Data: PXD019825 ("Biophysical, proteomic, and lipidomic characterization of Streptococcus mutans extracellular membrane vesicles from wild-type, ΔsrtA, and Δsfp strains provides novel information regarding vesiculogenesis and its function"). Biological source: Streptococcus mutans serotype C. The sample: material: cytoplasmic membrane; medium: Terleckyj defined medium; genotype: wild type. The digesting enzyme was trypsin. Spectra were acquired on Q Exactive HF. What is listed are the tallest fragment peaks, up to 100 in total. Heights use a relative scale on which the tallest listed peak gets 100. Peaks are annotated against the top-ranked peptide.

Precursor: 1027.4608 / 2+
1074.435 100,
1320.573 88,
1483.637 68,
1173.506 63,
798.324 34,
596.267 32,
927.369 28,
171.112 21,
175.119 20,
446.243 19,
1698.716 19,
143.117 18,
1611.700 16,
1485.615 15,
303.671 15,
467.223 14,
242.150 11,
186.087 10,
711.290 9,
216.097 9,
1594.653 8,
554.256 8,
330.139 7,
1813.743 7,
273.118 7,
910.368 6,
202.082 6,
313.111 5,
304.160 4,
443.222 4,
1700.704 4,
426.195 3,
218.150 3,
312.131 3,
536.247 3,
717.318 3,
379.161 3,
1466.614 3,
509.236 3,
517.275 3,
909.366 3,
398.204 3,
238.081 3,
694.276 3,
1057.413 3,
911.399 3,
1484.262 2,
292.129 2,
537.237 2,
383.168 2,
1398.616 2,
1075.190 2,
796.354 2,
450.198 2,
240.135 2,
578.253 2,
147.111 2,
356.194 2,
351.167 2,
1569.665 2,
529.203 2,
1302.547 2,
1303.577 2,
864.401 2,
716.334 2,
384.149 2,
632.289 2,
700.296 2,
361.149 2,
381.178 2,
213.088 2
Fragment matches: [(143.117, "a2"), (171.112, "b2"), (175.119, "y1"), (186.087, "internal-AN"), (202.082, "internal-NS"), (216.097, "internal-SQ"), (242.150, "b3"), (273.118, "internal-ANS"), (292.129, "internal-QY"), (304.160, "y2"), (312.131, "internal-NSQ-H2O"), (330.139, "internal-NSQ"), (356.194, "b4"), (361.149, "internal-SQY-H2O"), (379.161, "internal-SQY"), (426.195, "b5-NH3"), (443.222, "b5"), (450.198, "y3-NH3"), (467.223, "y3"), (529.203, "y8-NH3^2+"), (554.256, "b6-NH3"), (578.253, "y4-H2O"), (596.267, "y4"), (711.290, "y5"), (716.334, "b7-H2O"), (717.318, "b7-NH3"), (798.324, "y6"), (909.366, "y7-H2O"), (927.369, "y7"), (1057.413, "y8-NH3"), (1074.435, "y8"), (1173.506, "y9"), (1302.547, "y10-H2O"), (1320.573, "y10"), (1466.614, "y11-NH3"), (1483.637, "y11"), (1594.653, "y12-NH3"), (1611.700, "y12"), (1698.716, "y13")]
Likeliest peptide: GLANSQYFVFESDEYER - almost certain, 99%
Modifications: none; Monoisotopic mass: 2052.9065 Da; Bond coverage: 15 of 16; Protein's organism: Streptococcus mutans; Residues whose order the peaks leave open: G1-L2